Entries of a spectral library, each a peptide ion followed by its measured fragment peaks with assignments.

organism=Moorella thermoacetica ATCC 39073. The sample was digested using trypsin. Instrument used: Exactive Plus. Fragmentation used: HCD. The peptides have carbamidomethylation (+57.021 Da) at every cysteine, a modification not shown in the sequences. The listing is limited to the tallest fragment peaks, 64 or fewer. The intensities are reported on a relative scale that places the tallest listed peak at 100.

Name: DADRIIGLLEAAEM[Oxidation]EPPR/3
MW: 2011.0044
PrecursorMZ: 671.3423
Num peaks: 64
171.112 5 internal IG
173.091 5 internal EA-CO
175.118 19 y1
183.148 12
201.086 8 internal EA
211.143 8
215.138 6 internal LE-CO
233.164 33
243.133 20 internal LE
259.073 9 internal EM[Oxidation]-H2O
261.157 12
272.171 9 y2
277.084 8 internal EM[Oxidation]
282.180 7
352.196 9 y3-NH3
352.688 5
369.223 76 y3
371.196 5 b7²⁺
413.741 11
423.727 16
427.739 9 b8²⁺
458.197 6 b4
480.260 7
484.279 6 b9²⁺
498.265 18 y4
503.210 5
509.234 7
548.802 8 b10²⁺
571.283 10 b5
578.288 7
581.301 12 y5-CH4SO
615.345 11
643.358 6
645.300 27 y5
679.341 24
684.364 19 b6
710.343 20 y6-CH4SO
725.355 6
741.386 39 b7
756.326 5 y6-H2O
770.907 6
774.340 31 y6
775.354 6
781.380 28 y7-CH4SO
792.425 11
826.475 22 a8
843.982 7
845.376 31 y7
846.443 13
852.416 23 y8-CH4SO
854.469 100 b8
875.977 11
916.415 29 y8
939.558 11 a9
959.528 14
967.553 39 b9
981.456 16 y9-CH4SO
983.503 5
1027.446 6 y9-H2O
1045.459 17 y9
1068.607 6 a10
1096.596 30 b10
1167.633 13 b11
1238.667 8 b12
Posterior probability: 0.99

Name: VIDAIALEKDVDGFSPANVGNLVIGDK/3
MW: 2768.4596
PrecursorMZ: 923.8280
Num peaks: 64
213.159 24 b2
283.140 24 internal PAN
300.154 45 internal IDA
319.161 41 y3
328.185 26 b3
371.192 14 internal DAIA
371.230 10 a4
374.213 18
382.207 13 internal PANV
399.222 53 b4
432.245 46 y4
470.258 13
503.258 15
512.308 13 b5
531.315 19 y5
568.270 14
583.347 21 b6
598.835 35 y12²⁺
602.325 19
613.316 11
639.305 22
644.400 18 y6
657.327 11
696.431 12 b7
715.407 13
749.353 11
752.389 11
804.897 11
815.461 74 y8
875.436 33
914.531 22 y9
915.507 14
955.500 11
973.481 10
983.494 20
1006.481 54
1028.573 36 y10
1029.557 25
1040.035 18
1062.502 13
1068.570 17
1070.536 17
1077.514 100
1089.565 11
1099.615 17 y11
1130.070 10
1147.088 18
1167.660 16 b11
1190.599 67
1192.582 12
1196.659 67 y12
1261.633 65
1268.625 10
1273.646 10
1274.634 10
1283.698 22 y13
1332.677 17
1333.661 11
1339.698 10 b13
1389.700 39
1487.794 16 y15
1488.778 10
1496.721 16
1602.808 11 y16
Posterior probability: 0.99

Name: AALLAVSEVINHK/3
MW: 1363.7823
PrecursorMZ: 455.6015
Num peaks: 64
101.071 7
102.055 12 Imm-E
110.071 22 Imm-H
115.087 100 a2
120.081 18
129.102 29 y1-H2O
130.065 5
130.086 13 y1-NH3
136.076 15
143.082 60 b2
143.118 68 internal AV-CO
147.113 14 y1
157.133 52 internal AL-CO
159.091 5
171.113 25 internal AV
175.119 21
183.149 8
185.128 64 internal AL
185.164 4
187.107 6 internal VS
187.144 12
189.087 7 internal SE-CO
193.097 5
199.180 69 internal LL-CO
201.124 5
211.144 18
217.082 15 internal SE
227.175 45 internal LL
239.160 21
252.109 10 internal NH
256.166 30 b3
258.145 5 internal AVS
266.161 12 y2-H2O
284.171 29 y2
288.203 4
298.139 6 internal VSE-H2O
298.212 34 internal ALL
316.150 11 internal VSE
327.202 7 internal VIN
361.201 6 y6-H2O²⁺
369.249 8 b4
381.186 12 y3-NH3
398.214 33 y3
413.724 24 y7²⁺
463.258 18 y8²⁺
494.270 8 y4-NH3
498.776 18 y9²⁺
511.299 35 y4
555.319 13 y10²⁺
593.337 5 y5-NH3
610.367 29 y5
680.338 8
698.340 6
721.395 5 y6-H2O
739.412 22 y6
808.429 8 y7-H2O
809.418 19 y7-NH3
826.441 97 y7
907.491 5 y8-H2O
908.479 6 y8-NH3
925.507 25 y8
979.510 6 y9-NH3
996.543 33 y9
1109.620 5 y10
Posterior probability: 0.99